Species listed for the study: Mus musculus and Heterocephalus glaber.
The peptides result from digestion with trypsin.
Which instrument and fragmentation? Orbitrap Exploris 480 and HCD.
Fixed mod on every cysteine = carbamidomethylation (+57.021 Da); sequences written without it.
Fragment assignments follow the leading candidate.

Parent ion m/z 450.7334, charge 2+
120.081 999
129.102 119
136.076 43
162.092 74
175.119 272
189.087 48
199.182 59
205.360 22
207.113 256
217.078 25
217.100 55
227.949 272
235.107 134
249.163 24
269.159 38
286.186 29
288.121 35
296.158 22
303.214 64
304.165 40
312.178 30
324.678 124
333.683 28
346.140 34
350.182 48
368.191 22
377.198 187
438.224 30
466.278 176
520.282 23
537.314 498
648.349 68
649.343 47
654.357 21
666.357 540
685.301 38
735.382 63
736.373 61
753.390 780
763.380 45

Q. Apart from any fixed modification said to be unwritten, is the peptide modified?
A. Negative.

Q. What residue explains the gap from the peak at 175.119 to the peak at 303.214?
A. The interval measures 128.095 and matches lysine (K), residue mass 128.095.

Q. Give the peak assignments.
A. 120.081 imm(F), 753.390 y6, 666.357 y5, 537.314 y4, 175.119 y1, 207.113 a2, 377.198 y6^2, 466.278 y3, 235.107 b2, 324.678 y5-H2O^2, 648.349 y5-H2O, 303.214 y2, 735.382 y6-H2O, 217.100 b2-H2O, 136.076 imm(Y), 269.159 y4^2, 288.121 int. SEA, 346.140 b3-H2O, 286.186 y2-NH3, 333.683 y5^2, 520.282 y4-NH3, 368.191 y6-H2O^2

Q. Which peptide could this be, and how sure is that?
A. FSEAYKR (0.99)

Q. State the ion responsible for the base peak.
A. Ion: imm(F). m/z: 120.081. Corresponds to the immonium ion of phenylalanine.

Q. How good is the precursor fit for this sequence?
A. The calculated m/z comes out at 450.7323, for an error of +2.4 ppm.